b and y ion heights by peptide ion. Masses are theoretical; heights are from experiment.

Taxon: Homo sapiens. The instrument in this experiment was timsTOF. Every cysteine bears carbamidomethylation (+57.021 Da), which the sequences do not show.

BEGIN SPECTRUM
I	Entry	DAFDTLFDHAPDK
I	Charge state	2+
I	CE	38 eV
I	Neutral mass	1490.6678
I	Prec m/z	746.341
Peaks
359.193   100 [y_3]
449.167   28 [b_4]
550.214   31 [b_5]
567.289   33 [y_5]
682.315   26 [y_6]
829.384   30 [y_7]
925.394   39 [b_8]
942.468   11 [y_8]
1043.516   17 [y_9]
1133.490   16 [b_10]
1158.543   24 [y_10]
END SPECTRUM

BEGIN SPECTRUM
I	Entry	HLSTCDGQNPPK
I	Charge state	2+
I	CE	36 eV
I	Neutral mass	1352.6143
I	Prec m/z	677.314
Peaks
244.166   45 [y_2]
251.150   63 [b_2]
338.182   28 [b_3]
341.218   61 [y_3]
439.230   46 [b_4]
455.261   100 [y_4]
599.261   45 [b_5]
640.341   60 [y_6]
714.288   37 [b_6]
755.368   45 [y_7]
899.368   23 [b_8]
915.399   33 [y_8]
1013.411   49 [b_9]
1016.447   37 [y_9]
1103.479   33 [y_10]
1216.563   37 [y_11]
END SPECTRUM

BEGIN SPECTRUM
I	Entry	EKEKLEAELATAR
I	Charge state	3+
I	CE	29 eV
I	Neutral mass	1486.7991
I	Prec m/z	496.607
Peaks
258.145   21 [b_2]
314.687   28 [b_5++]
347.204   35 [y_3]
379.208   16 [b_6++]
387.187   19 [b_3]
414.727   27 [b_7++]
418.241   100 [y_4]
479.248   3 [b_8++]
515.282   21 [b_4]
531.325   89 [y_5]
571.309   29 [b_10++]
615.838   33 [y_11++]
628.366   20 [b_5]
660.367   17 [y_6]
679.886   19 [y_12++]
731.405   17 [y_7]
757.409   11 [b_6]
828.446   25 [b_7]
860.447   43 [y_8]
957.489   18 [b_8]
973.531   15 [y_9]
END SPECTRUM

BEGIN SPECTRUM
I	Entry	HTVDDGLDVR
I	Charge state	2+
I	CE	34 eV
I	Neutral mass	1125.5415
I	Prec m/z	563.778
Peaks
239.114   100 [b_2]
274.187   86 [y_2]
389.214   39 [y_3]
453.209   57 [b_4]
559.320   50 [y_5]
625.258   42 [b_6]
674.347   47 [y_6]
789.374   94 [y_7]
853.369   31 [b_8]
888.442   32 [y_8]
989.490   24 [y_9]
END SPECTRUM

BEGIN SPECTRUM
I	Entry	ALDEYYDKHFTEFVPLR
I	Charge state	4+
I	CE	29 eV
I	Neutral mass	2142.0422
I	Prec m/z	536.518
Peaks
185.128   71 [b_2]
288.203   79 [y_2]
385.256   64 [y_3]
484.324   100 [y_4]
573.309   80 [y_9++]
592.261   76 [b_5]
631.393   60 [y_5]
694.870   38 [y_11++]
756.836   60 [b_12++]
760.435   63 [y_6]
776.401   40 [y_12++]
830.370   89 [b_13++]
857.933   59 [y_13++]
861.483   46 [y_7]
879.904   57 [b_14++]
922.454   42 [y_14++]
979.968   35 [y_15++]
1008.551   37 [y_8]
1145.610   21 [y_9]
END SPECTRUM

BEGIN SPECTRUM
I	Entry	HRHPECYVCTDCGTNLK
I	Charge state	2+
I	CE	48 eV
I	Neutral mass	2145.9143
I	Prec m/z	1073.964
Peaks
294.167   96 [b_2]
431.226   23 [b_3]
692.340   59 [y_6]
807.367   100 [y_7]
908.414   70 [y_8]
1079.484   21 [b_8]
END SPECTRUM

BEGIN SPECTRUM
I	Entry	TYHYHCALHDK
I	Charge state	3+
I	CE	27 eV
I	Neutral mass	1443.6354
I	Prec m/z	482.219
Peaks
262.140   15 [y_2]
351.653   38 [b_5++]
399.199   23 [y_3]
402.177   11 [b_3]
431.669   24 [b_6++]
440.708   18 [y_7++]
467.187   14 [b_7++]
512.283   19 [y_4]
522.240   27 [y_8++]
523.729   21 [b_8++]
565.241   23 [b_4]
583.320   37 [y_5]
590.769   100 [y_9++]
592.259   29 [b_9++]
649.772   30 [b_10++]
672.301   14 [y_10++]
702.299   19 [b_5]
743.350   81 [y_6]
862.330   11 [b_6]
880.409   44 [y_7]
933.367   6 [b_7]
1043.473   7 [y_8]
1046.451   18 [b_8]
END SPECTRUM